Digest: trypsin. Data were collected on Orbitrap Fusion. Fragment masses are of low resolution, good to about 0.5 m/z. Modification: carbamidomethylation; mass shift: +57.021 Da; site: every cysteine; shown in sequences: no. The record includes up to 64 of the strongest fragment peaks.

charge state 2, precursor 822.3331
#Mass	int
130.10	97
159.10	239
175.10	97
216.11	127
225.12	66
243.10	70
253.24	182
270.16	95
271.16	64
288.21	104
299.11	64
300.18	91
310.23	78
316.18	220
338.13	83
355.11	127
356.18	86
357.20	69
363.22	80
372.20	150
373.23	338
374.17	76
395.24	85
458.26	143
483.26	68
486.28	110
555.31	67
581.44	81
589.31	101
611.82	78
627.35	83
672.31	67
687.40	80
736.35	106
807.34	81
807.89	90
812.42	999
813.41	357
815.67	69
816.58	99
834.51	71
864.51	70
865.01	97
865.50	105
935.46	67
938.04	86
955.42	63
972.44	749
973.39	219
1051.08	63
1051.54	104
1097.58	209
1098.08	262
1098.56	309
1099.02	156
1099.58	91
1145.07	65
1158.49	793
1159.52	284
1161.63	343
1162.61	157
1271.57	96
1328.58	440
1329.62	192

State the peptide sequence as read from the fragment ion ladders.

With m/z 822.3331 and charge 2+, the precursor has a neutral mass of 1642.652 Da.

Reading the y ions from the C-terminus, with water plus a proton (19.018) as the start:
y1 175.10: +156.08 = R
y2 338.13: +163.03 = Y
y3 395.24: +57.11 = G
y4 555.31: +160.07 = C(+57.02)
y6 812.42: +257.11 = tentatively A + W, or C(+57.02) + P, or E + K/Q, or R + T, order unknown
y7 972.44: +160.02 = C(+57.02)
y8 1158.49: +186.05 = W
y9 1271.57: +113.08 = L/I
y10 1328.58: +57.01 = G
Difference between MH+ and the last y ion: 315.08 = tentatively E + W, order unknown

b series from the N-terminal end, starting value H+ (1.007):
b2 316.18: +315.17 = tentatively E + W, order unknown
b3 373.23: +57.05 = G
b4 486.28: +113.05 = L/I
b5 672.31: +186.03 = W

These steps get as far as [gap 315.17]GLWC[gap 257.11]CGYR, leaving the gaps open. Any L could be I.

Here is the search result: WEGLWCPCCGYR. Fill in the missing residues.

- WE: calculated 315.122, observed 315.17
- PC(cam): calculated 257.083, observed 257.11
The peptide's calculated mass is 1642.648 Da.

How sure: confident
Matched peaks: 175.10 = y1; 288.21 = a2; 299.11 = b2-NH3; 316.18 = b2; 338.13 = y2; 355.11 = b3-H2O; 373.23 = b3; 374.17 = b3 M+1; 395.24 = y3; 458.26 = a4; 486.28 = b4; 555.31 = y4; 672.31 = b5; 812.42 = y6; 955.42 = y7-NH3; 972.44 = y7; 973.39 = y7 M+1; 1158.49 = y8; 1159.52 = y8 M+1; 1271.57 = y9; 1328.58 = y10; 1329.62 = y10 M+1